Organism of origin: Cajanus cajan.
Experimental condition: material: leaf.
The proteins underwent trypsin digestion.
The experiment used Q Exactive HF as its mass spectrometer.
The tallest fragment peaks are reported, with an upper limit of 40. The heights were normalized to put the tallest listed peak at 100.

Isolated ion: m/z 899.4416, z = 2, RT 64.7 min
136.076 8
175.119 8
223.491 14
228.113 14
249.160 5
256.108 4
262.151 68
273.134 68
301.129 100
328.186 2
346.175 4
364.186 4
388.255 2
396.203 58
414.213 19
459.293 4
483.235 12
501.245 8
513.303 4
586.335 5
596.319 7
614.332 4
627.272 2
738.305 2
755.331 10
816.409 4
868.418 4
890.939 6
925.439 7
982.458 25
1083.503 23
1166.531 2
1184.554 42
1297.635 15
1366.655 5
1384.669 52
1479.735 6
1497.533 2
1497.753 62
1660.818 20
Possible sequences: not identified
Measured neutral mass: 1796.869 Da